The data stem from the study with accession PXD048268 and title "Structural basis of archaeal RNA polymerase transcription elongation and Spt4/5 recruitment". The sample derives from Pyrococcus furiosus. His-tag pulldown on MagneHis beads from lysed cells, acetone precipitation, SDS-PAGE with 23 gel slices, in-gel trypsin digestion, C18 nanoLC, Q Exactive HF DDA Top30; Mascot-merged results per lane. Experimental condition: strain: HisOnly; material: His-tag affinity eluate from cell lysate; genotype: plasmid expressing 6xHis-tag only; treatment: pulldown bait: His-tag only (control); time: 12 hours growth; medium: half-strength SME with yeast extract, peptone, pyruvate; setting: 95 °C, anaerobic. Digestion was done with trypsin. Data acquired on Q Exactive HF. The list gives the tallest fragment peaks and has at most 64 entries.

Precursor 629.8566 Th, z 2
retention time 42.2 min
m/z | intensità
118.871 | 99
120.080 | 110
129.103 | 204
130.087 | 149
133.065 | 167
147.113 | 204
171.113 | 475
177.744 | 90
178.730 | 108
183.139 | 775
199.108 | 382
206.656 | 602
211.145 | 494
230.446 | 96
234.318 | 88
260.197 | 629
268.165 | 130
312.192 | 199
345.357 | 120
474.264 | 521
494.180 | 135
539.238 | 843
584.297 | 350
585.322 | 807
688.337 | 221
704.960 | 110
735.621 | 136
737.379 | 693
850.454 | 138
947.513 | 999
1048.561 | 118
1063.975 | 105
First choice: IPTPIGSFADLK
Reliability: almost certain
Other possibilities: none in contention
Calculated monoisotopic mass: 1257.6969 Da; Share of listed intensity explained: 53%; Bonds covered: 6 of 11; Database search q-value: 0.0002; Protein: Hydrogenase formation protein HypD (PFDSM3638_02755, A0A5C0XU22); Species: Pyrococcus furiosus; Order taken from the database: I1-P2, G6-D10
Identified fragments:
947.513  y9
737.379  y7
260.197  y2
474.264  y9(2+)
211.145  b2
171.113  internal IG
199.108  internal PT
147.113  y1
129.103  y1-H2O
312.192  b3
130.087  y1-NH3
850.454  y8
268.165  internal PIG
1048.561  y10
120.080  F immonium